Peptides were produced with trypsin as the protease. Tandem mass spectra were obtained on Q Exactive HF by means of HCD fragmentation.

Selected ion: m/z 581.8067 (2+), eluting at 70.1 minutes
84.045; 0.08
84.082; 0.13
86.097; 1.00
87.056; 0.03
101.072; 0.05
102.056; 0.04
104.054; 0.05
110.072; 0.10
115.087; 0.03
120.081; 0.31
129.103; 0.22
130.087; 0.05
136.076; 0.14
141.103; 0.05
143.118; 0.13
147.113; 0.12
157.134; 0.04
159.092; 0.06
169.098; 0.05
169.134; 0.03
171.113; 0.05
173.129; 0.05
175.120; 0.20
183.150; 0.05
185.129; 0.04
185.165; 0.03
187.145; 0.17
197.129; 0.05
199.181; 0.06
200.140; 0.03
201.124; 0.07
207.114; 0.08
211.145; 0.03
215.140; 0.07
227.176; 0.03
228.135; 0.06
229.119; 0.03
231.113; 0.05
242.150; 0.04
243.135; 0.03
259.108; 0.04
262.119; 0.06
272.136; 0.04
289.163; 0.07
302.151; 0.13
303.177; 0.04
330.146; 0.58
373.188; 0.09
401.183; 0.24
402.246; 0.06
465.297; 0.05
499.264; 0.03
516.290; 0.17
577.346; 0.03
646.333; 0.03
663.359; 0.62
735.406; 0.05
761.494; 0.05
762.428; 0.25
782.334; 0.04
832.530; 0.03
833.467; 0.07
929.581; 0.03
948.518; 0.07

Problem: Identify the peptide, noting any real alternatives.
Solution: (-17.03)-QFAAVFNINR
Match confidence: 99%

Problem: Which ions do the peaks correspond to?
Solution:
mz,ion
175.120,y1
289.163,y2
402.246,y3
516.290,y4
663.359,y5
762.428,y6
833.467,y7
259.108,b2
330.146,b3
401.183,b4
272.136,y2-NH3
499.264,y4-NH3
646.333,y5-NH3
84.045,a1
231.113,a2
302.151,a3
373.188,a4
143.118,AV-CO internal
171.113,AV internal
200.140,NI-CO internal
228.135,NI internal
242.150,AAV internal
262.119,FN internal
86.097,L/I immonium
87.056,N immonium
101.072,Q immonium
120.081,F immonium

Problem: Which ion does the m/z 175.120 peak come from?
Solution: The identity of the m/z 175.120 peak is y1: the last residue (R), charge 1+.

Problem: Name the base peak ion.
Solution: m/z 86.097, ion L/I immonium, the immonium ion of leucine or isoleucine.

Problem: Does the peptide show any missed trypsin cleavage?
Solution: No, none.